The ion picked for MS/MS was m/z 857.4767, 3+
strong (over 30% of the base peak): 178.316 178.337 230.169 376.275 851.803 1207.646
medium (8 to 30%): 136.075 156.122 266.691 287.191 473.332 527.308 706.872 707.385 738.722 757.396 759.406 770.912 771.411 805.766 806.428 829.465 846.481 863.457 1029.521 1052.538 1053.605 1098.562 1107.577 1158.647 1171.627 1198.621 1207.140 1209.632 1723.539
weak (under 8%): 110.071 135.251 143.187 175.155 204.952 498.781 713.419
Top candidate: (tmt)-GFK(tmt)FDETEQALANERK(tmt) (prob. 0.90)
Formula: C106[13C]12H187N26[15N]3O34; Error: -1.0 ppm; Matched intensity: 41%; Bond coverage: 7 of 15; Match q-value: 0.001; Source protein: Probable ATP-dependent RNA helicase DDX46 (DDX46, Q7L014); Measured neutral mass: 2569.408 Da
Peak annotations:
whole tag 230.169
y2 2+ 266.691
b1 287.191
y1 376.275
b5 2+ 527.308
b8 2+ 706.872
y11 2+ 759.406
b9 2+ 770.912
b9 2+ iso1 771.411
b10 2+ 806.428
y5-NH3 829.465
parent-NH3 3+ 851.803
b5 1053.605

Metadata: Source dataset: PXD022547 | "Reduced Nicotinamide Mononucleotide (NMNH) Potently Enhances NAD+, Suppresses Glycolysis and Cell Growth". Sample from Homo sapiens. Proteins were digested with trypsin. Spectra were acquired by HCD fragmentation; the instrument was Orbitrap Fusion Lumos.